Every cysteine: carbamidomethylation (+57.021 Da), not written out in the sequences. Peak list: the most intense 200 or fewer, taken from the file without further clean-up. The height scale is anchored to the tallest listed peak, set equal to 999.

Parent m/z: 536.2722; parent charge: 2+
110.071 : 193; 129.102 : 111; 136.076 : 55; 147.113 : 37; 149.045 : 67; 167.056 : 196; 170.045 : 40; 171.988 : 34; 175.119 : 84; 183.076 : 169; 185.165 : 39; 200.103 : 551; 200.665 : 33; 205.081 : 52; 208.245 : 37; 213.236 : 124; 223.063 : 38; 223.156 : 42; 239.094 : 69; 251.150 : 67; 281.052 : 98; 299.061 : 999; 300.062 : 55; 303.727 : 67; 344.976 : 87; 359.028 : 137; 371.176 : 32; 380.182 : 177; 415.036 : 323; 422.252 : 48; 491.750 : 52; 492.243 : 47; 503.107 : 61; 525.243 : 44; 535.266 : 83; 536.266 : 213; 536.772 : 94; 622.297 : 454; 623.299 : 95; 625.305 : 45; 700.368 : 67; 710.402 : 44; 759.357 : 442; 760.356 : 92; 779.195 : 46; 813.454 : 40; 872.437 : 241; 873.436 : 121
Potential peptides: {"AQIHSCISR": 0.95}
Modifications: only the fixed ones
Elemental formula: C43H74N16O14S
Precursor mass error: +0.7 ppm
Matched intensity: 45%
Source protein: Nuclear receptor coactivator 4 (NCOA4, Q13772)
Protein positions: 50-58
Organism: Homo sapiens
Observed mass: 1070.530 Da
Order taken from the database: A1-Q2, S5-S8
Peaks accounted for:
- 175.119: y1
- 622.297: y5
- 759.357: y6
- 380.182: y6^2+
- 872.437: y7
- 200.103: b2
- 371.176: y6-H2O^2+
- 491.750: y8-H2O^2+
- 492.243: y8-NH3^2+
- 183.076: b2-NH3
- 223.156: int(IH-CO)
- 251.150: int(IH)
- 110.071: imm. H
- 623.299: y5 M+1
- 760.356: y6 M+1
- 873.436: y7 M+1

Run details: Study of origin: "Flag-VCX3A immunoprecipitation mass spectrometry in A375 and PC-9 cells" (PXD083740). In terms of species, the sample is from Homo sapiens. Sample details: material: nuclear extract; genotype: doxycycline-inducible 3xFlag-VCX3A; extract: anti-Flag immunoprecipitate. Digestion: trypsin. Acquired on Q Exactive HF with HCD.